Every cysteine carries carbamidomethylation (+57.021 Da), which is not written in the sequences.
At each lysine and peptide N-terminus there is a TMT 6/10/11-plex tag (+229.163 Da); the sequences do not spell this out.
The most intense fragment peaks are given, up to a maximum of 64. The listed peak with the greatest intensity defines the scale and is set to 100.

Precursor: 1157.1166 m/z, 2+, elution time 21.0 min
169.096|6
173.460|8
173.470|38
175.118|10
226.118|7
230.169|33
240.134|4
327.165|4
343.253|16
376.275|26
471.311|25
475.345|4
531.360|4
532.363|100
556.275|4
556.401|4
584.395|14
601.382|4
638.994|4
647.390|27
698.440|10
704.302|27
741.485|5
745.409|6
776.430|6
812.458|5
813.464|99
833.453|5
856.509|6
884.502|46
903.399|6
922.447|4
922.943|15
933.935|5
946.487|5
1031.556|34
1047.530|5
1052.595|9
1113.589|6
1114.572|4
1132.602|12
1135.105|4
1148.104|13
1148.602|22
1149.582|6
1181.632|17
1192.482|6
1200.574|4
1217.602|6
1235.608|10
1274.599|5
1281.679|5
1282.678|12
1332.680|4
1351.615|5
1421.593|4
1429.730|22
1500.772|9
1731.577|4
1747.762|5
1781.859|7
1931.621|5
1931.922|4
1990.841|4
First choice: LQLNDAPAETPTGEN(+0.98)GVK
Confidence in the match: near certain, 99%
Formula: C94[13C]8H167N23[15N]2O35
Mass error: -3.4 ppm
Intensity explained: 70%
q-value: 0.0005
Order not shown by the fragments: P11-T12
Explained peaks: 532.363 [y3] | 813.464 [b5] | 884.502 [b6] | 1031.556 [y8] | 230.169 [tag ion] | 647.390 [y4] | 376.275 [y1] | 471.311 [b2] | 1429.730 [y12] | 1148.602 [p-NH3^2+] | 1181.632 [b9] | 343.253 [b1] | 584.395 [b3] | 1148.104 [p-H2O^2+] | 1282.678 [b10] | 1132.602 [y9] | 698.440 [b4] | 1052.595 [b8] | 1500.772 [y13] | 1781.859 [b15] | 856.509 [a6] | 169.096 [int. AP] | 776.430 [y5] | 833.453 [y6] | 475.345 [y2] | 556.401 [a3] | 240.134 [int. APA] | 1332.680 [y11]

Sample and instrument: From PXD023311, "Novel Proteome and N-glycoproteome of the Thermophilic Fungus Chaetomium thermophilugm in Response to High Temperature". Sampled organism(s): Thermochaetoides thermophila. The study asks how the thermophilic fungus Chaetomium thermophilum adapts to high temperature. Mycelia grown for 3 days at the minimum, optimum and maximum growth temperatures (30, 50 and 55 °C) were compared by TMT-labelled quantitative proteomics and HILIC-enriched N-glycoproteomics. Conditions of this sample: strain: CGMCC 3.17990; material: mycelium; medium: CCM medium; time: 3 days growth; temperature: 30, 50 and 55 °C mixed in one TMT set; fraction: 6. The digesting enzyme was trypsin. Peptides were fragmented with HCD and the spectra were recorded on Q Exactive Plus.